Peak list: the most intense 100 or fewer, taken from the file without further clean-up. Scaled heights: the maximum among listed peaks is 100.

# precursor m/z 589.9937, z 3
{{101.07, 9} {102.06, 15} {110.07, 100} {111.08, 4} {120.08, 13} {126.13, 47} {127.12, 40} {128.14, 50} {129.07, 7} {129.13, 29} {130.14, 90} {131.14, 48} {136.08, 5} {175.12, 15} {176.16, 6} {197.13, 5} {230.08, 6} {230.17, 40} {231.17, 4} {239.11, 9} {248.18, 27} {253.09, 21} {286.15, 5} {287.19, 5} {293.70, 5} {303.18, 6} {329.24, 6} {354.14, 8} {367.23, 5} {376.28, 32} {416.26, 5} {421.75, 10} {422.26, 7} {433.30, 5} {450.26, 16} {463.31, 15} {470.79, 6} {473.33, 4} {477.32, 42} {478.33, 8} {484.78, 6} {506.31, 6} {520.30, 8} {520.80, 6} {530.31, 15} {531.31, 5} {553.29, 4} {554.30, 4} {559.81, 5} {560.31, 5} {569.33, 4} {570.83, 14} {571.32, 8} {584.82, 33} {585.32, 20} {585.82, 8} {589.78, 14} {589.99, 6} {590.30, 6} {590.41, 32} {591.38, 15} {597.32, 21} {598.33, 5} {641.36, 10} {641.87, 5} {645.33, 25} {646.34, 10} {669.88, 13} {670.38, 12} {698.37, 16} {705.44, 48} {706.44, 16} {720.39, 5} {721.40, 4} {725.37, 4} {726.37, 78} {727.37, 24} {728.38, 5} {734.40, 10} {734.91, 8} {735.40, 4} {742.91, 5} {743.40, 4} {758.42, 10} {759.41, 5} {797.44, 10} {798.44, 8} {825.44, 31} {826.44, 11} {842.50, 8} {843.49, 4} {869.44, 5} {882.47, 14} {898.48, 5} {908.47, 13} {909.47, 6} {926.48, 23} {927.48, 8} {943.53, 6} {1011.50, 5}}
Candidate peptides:
1. [TMT6plex]-GYFEVTHDITK[TMT6plex], probability 99%
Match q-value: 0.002
Protein's organism: Homo sapiens
Neutral mass: 1766.959 Da
Termini: one end was not made by the enzyme
Labelled peaks:
102.06	Imm-E
110.07	Imm-H
111.08	Imm-H M+1
120.08	Imm-F
126.13	tag reporter
127.12	tag reporter
128.14	tag reporter
129.13	tag reporter
130.14	tag reporter
131.14	tag reporter
136.08	Imm-Y
230.17	cleaved tag
231.17	cleaved tag M+1
239.11	int TH
253.09	int HD
287.19	b1
354.14	int THD
376.28	y1
421.75	y5²⁺
422.26	a2
450.26	b2
477.32	y2
478.33	y2 M+1
569.33	a3
589.99	p³⁺
597.32	b3
598.33	b3 M+1
698.37	a4
705.44	y4
706.44	y4 M+1
726.37	b4
727.37	b4 M+1
728.38	b4 M+2
797.44	a5
825.44	b5
826.44	b5 M+1
842.50	y5
908.47	b6-H2O
909.47	b6-H2O M+1
926.48	b6
927.48	b6 M+1

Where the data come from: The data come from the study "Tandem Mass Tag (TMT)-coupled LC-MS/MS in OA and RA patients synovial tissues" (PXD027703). Sample source (organism): Homo sapiens. Synovial tissue lysed in SDT buffer (SDS, Tris, DTT), trypsin digestion, TMT labelling, high pH reversed-phase fractionation into fractions, LC-MS/MS on Q Exactive. The protein sample was treated with trypsin for digestion. For these measurements the instrument was Q Exactive and fragmentation was done by HCD.